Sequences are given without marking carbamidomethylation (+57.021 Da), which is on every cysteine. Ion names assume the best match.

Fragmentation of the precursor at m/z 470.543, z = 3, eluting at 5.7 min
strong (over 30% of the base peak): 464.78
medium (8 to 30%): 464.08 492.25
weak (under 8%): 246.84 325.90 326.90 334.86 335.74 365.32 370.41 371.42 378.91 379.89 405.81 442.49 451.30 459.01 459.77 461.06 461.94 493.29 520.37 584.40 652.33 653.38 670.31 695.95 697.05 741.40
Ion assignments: 492.25 -> y4 | 652.33 -> y5 | 520.37 -> y8^2+ | 584.40 -> y9^2+ | 379.89 -> b6^2+ | 741.40 -> b6-NH3 | 464.78 -> precursor-H2O^3+ | 493.29 -> y4 iso1 | 653.38 -> y5 iso1
Candidates:
* QNQRCACPRGY 99%
Modifications: only the fixed ones; Calculated mass: 1408.6088 Da; Bonds covered: 4 of 10; Taxon: Homo sapiens; Order taken from the database: Q1-N2, R4-A6, P8-Y11

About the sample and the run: This one is from Homo sapiens. Experimental condition: strain: Expi293F; material: purified protein from PI-PLC-released cell supernatant; genotype: transient expression of HA-NTNG2; extract: HA affinity purification, in-gel chymotrypsin digest. Peptides were generated by digestion with chymotrypsin. Acquisition was done on LTQ Orbitrap Velos. Fragments were measured at unit resolution, so match them within 0.5 m/z.